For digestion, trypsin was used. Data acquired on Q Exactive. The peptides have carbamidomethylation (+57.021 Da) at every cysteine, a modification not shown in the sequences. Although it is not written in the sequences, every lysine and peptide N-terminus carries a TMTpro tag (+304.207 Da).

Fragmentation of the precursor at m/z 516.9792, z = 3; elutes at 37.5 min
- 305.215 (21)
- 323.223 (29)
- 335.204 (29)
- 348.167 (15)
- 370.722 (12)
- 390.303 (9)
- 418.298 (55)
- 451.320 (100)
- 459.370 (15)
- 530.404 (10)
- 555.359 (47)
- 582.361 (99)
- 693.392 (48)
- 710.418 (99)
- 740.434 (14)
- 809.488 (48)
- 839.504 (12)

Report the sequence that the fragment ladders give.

The precursor at m/z 516.9792 with charge 3+ has a neutral mass of 1547.916 Da.

y fragments, read from the C-terminus, starting with one water and one proton (19.018):
y1 451.320: +432.302 = K(+304.21)
y2 582.361: +131.041 = M
y3 710.418: +128.057 = Q
y4 809.488: +99.070 = V
The gap from the last y ion to the whole peptide (MH+) is 739.44, which corresponds to a gap of unknown composition

b series, N-terminal residue first, counted from a proton (1.007):
b1 418.298: +417.291 = L/I with the terminal +304.21
b2 555.359: +137.061 = H
b4 740.434: +185.075 = perhaps A + N, or G + Q (order unknown)
b5 839.504: +99.070 = V
Delta mass, final b ion to full peptide (MH+ minus water): 691.41 = a gap of unknown composition

That gives LH[185.075 Da]VQMK; these steps do not settle the rest. Read L as L or I.

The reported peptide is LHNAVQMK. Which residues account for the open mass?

185.075: NA, 185.080 by calculation
Total: 1547.910 Da calculated, 1547.916 Da from the precursor.

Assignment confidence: secure, 99%
Peak labels:
intact tag: 305.215
b3(2+): 335.204
b4(2+): 370.722
a1: 390.303
b1: 418.298
y1: 451.320
b2: 555.359
y2: 582.361
y3-NH3: 693.392
y3: 710.418
b4: 740.434
y4: 809.488
b5: 839.504